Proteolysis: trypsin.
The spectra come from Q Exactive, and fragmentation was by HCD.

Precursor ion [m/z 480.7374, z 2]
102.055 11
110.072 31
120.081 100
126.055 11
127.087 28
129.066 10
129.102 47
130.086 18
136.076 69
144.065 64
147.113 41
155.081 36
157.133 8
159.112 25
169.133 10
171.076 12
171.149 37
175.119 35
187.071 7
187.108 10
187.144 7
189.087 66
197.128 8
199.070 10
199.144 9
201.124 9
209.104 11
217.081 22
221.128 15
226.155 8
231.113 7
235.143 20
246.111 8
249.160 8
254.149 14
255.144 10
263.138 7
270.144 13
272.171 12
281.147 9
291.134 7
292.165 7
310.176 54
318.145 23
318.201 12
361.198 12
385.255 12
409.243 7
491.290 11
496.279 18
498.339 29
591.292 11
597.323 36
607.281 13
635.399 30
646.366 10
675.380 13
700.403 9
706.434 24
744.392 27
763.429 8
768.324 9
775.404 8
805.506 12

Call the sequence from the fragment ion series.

Charge 2+ and m/z 480.7374 put the neutral mass of the precursor at 959.460 Da.

y fragments, read from the C-terminus, starting with one water and one proton (19.018):
y1 147.113: +128.095 = K
y2 310.176: +163.063 = Y
y3 409.243: +99.067 = V
y4 496.279: +87.036 = S
y5 597.323: +101.044 = T
y6 744.392: +147.069 = F
From the end of the y ladder to the whole peptide (MH+): 216.08 = possibly C + L/I, or D + T, or E + S (order not shown)

That gives [216.08 Da]FTSVYK; these steps do not settle the rest.

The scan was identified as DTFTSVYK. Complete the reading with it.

- DT: calculated 216.075, observed 216.08
Calculated mass 959.460 Da; observed 959.460 Da.

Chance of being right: 99%
Peak assignments: 147.113 y1+, 310.176 y2+, 409.243 y3+, 496.279 y4+, 597.323 y5+, 744.392 y6+, 217.081 b2+, 129.102 y1-H2O+, 130.086 y1-NH3+, 292.165 y2-H2O+, 199.070 b2-H2O+, 189.087 a2+, 120.081 F immonium, 136.076 Y immonium